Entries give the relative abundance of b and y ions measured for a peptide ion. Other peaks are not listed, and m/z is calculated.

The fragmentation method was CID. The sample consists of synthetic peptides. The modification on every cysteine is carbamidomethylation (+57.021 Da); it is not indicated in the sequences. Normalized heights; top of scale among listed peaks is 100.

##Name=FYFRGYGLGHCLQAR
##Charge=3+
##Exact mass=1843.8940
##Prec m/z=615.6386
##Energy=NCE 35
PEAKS
[175.119] 3 y1
[244.153] 3 y4^2
[246.156] 5 y2
[307.658] 3 b4^2
[311.139] 4 b2
[324.168] 3 y5^2
[336.169] 1 b5^2
[374.215] 19 y3
[392.698] 24 y6^2
[417.700] 7 b6^2
[421.208] 16 y7^2
[446.211] 4 b7^2
[458.207] 5 b3
[477.751] 7 y8^2
[487.299] 59 y4
[506.261] 11 y9^2
[531.264] 3 b9^2
[587.793] 18 y10^2
[599.793] 45 b10^2
[647.329] 100 y5
[671.330] 7 b5
[679.809] 25 b11^2
[694.354] 14 y12^2
[736.351] 8 b12^2
[767.888] 35 y13^2
[784.388] 14 y6
[800.380] 11 b13^2
[834.393] 10 b6
[835.898] 12 b14^2
[841.410] 26 y7
[849.420] 10 y14^2
[891.415] 14 b7
[954.494] 3 y8
[1004.499] 25 b8
[1011.515] 2 y9
[1061.520] 36 b9
[1174.579] 1 y10
[1198.579] 2 b10
[1231.600] 1 y11

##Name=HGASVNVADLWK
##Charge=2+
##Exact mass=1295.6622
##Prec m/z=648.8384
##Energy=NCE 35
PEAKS
[195.088] 19 b2
[266.125] 15 b3
[283.638] 1 b6^2
[333.172] 38 b7^2
[333.192] 38 y2
[353.157] 7 b4
[366.208] 1 y6^2
[368.690] 2 b8^2
[423.229] 1 y7^2
[426.204] 3 b9^2
[446.276] 53 y3
[452.225] 13 b5
[482.746] 2 b10^2
[516.280] 1 y9^2
[561.303] 20 y4
[566.268] 19 b6
[575.786] 17 b11^2
[580.309] 2 y11^2
[632.340] 31 y5
[665.337] 17 b7
[731.409] 12 y6
[736.374] 16 b8
[845.452] 42 y7
[851.401] 99 b9
[944.520] 23 y8
[964.485] 92 b10
[1031.552] 64 y9
[1102.589] 79 y10
[1150.564] 44 b11
[1159.611] 100 y11

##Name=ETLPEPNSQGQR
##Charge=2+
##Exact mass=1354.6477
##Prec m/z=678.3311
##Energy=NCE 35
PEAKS
[231.098] 1 b2
[303.178] 1 y2
[344.182] 2 b3
[345.170] 1 y6^2
[360.199] 3 y3
[393.696] 5 y7^2
[441.234] 1 b4
[458.218] 1 y8^2
[488.258] 2 y4
[506.744] 100 y9^2
[563.286] 23 y10^2
[570.277] 4 b5
[575.290] 3 y5
[613.810] 1 y11^2
[667.330] 1 b6
[689.333] 1 y6
[781.373] 1 b7
[786.385] 44 y7
[868.405] 1 b8
[915.428] 2 y8
[996.463] 1 b9
[1012.481] 30 y9
[1053.485] 1 b10
[1125.565] 1 y10
[1181.543] 1 b11
[1226.612] 1 y11

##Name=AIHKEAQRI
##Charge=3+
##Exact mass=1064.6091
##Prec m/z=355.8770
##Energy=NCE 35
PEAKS
[132.102] 1 y1
[185.128] 10 b2
[208.634] 1 y3^2
[225.645] 1 b4^2
[288.203] 1 y2
[290.166] 1 b5^2
[308.674] 1 y5^2
[322.187] 1 b3
[325.685] 17 b6^2
[372.722] 8 y6^2
[416.262] 3 y3
[441.251] 100 y7^2
[450.282] 2 b4
[467.764] 9 b8^2
[487.299] 2 y4
[497.793] 4 y8^2
[616.341] 2 y5
[744.436] 1 y6

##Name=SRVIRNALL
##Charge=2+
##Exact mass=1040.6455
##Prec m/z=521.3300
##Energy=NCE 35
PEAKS
[244.140] 23 b2
[245.186] 15 y2
[306.701] 25 b5^2
[316.223] 2 y3
[343.209] 9 b3
[350.229] 8 y6^2
[363.722] 33 b6^2
[399.241] 47 b7^2
[399.763] 47 y7^2
[430.266] 2 y4
[455.783] 75 b8^2
[456.293] 100 b4
[586.367] 15 y5
[612.394] 5 b5
[699.451] 24 y6
[726.437] 2 b6
[797.474] 4 b7
[798.520] 88 y7
[910.558] 2 b8